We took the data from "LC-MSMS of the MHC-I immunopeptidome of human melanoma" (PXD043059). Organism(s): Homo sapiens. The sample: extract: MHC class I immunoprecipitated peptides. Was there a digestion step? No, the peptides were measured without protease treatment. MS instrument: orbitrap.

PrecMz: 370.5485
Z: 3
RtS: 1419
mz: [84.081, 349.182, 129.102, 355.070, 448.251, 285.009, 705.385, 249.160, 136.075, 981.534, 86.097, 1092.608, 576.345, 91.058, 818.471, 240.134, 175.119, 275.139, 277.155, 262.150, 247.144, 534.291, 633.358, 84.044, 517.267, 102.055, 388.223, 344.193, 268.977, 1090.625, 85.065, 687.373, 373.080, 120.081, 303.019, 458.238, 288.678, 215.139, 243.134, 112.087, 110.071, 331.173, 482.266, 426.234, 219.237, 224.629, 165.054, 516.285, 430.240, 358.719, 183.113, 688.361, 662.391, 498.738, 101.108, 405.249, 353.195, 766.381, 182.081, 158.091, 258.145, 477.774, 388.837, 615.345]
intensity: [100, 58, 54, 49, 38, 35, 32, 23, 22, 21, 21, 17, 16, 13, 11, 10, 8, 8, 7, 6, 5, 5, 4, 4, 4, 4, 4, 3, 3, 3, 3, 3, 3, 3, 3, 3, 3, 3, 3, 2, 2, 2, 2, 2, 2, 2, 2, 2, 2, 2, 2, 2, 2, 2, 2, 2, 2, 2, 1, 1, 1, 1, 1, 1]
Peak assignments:
  175.119 y1 +R
  262.150 y2 +S
  349.182 y3 +S
  448.251 y4 +V
  224.629 y4²⁺
  576.345 y5 +K
  288.678 y5²⁺
  705.385 y6 +E
  353.195 y6²⁺
  818.471 y7 +I
  981.534 y8 +Y
  405.249 b3 +KYI
  534.291 b4 +E
  662.391 b5 +K
  158.091 y1-NH3
  331.173 y3-H2O
  430.240 y4-H2O
  687.373 y6-H2O
  688.361 y6-NH3
  344.193 y6-H2O²⁺
  482.266 y8-H2O²⁺
  275.139 b2-NH3
  388.223 b3-NH3
  516.285 b4-H2O
  517.267 b4-NH3
  101.108 a1
  215.139 int(IE-CO)
  240.134 int(EK-H2O)
  243.134 int(IE)
  249.160 int(YI-CO)
  258.145 int(EK)
  277.155 int(YI)
  84.044 imm E-H2O
  84.081 imm K-NH3
  86.097 imm L/I
  102.055 imm E
  112.087 imm R-NH3
  136.075 imm Y
Proposed peptides:
* KYIEKVSSR 99%
Explained intensity: 67%; Species: Homo sapiens; Precursor neutral mass: 1108.624 Da